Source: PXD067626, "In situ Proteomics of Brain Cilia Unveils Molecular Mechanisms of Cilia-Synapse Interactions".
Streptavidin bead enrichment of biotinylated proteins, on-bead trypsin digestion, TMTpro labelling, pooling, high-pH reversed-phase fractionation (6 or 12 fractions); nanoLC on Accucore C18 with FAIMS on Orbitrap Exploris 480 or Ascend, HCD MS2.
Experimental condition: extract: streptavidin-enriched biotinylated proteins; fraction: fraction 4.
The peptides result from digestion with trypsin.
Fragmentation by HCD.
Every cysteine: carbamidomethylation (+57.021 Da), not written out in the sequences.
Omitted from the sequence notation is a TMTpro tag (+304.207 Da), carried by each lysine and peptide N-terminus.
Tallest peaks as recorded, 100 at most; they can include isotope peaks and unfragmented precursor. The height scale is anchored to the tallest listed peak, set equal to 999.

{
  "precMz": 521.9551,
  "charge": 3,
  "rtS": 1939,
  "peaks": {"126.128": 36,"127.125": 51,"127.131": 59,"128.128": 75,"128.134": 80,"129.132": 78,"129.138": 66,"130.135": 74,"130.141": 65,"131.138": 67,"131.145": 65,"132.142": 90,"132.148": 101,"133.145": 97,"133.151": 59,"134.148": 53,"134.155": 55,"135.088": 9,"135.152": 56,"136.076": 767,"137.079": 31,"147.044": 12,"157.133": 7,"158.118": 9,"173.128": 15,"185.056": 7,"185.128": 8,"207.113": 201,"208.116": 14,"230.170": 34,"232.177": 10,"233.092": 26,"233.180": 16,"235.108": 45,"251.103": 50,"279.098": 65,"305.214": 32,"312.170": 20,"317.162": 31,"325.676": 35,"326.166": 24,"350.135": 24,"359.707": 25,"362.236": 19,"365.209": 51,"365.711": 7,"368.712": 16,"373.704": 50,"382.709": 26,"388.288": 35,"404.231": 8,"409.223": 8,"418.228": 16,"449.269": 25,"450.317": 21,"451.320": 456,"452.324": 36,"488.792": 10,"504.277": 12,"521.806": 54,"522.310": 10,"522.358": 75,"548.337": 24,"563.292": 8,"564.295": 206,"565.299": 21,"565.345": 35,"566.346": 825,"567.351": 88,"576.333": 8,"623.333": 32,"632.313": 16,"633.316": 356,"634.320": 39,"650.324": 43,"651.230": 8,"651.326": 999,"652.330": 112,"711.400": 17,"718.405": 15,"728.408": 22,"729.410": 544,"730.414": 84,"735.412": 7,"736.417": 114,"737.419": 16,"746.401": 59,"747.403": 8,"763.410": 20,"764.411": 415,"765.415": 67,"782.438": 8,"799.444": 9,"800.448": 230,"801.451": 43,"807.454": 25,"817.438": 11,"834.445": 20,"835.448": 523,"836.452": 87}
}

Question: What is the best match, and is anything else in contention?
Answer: GSDSIAYDK
Confidence: secure
Also possible: none

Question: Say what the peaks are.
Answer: 126.128 = reporter ion, 127.125 = reporter ion, 127.131 = reporter ion, 128.128 = reporter ion, 128.134 = reporter ion, 129.132 = reporter ion, 129.138 = reporter ion, 130.135 = reporter ion, 130.141 = reporter ion, 131.138 = reporter ion, 131.145 = reporter ion, 132.142 = reporter ion, 132.148 = reporter ion, 133.145 = reporter ion, 133.151 = reporter ion, 134.148 = reporter ion, 134.155 = reporter ion, 135.152 = reporter ion, 136.076 = imm Y, 137.079 = imm Y iso1, 157.133 = int(IA-28), 185.128 = int(IA), 207.113 = int(AY-28), 208.116 = int(AY-28) iso1, 235.108 = int(AY), 251.103 = int(YD-28), 279.098 = int(YD), 305.214 = cleaved tag, 350.135 = int(AYD), 362.236 = b1, 365.209 = y3^2, 365.711 = y3^2 iso1, 449.269 = b2, 451.320 = y1, 452.324 = y1 iso1, 548.337 = y2-18, 564.295 = b3, 565.299 = b3 iso1, 566.346 = y2, 567.351 = y2 iso1, 623.333 = a4, 633.316 = b4-18, 634.320 = b4-18 iso1, 651.326 = b4, 652.330 = b4 iso1, 711.400 = y3-18, 729.410 = y3, 730.414 = y3 iso1, 736.417 = a5, 737.419 = a5 iso1, 746.401 = b5-18, 747.403 = b5-18 iso1, 764.411 = b5, 765.415 = b5 iso1, 782.438 = y4-18, 800.448 = y4, 801.451 = y4 iso1, 807.454 = a6, 817.438 = b6-18, 835.448 = b6, 836.452 = b6 iso1

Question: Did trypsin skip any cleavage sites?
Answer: No, none.

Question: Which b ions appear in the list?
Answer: b1, b2, b3, b4, b5 and b6.

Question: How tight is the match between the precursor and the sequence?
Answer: Theory gives m/z 521.9552; the error is then -0.2 ppm.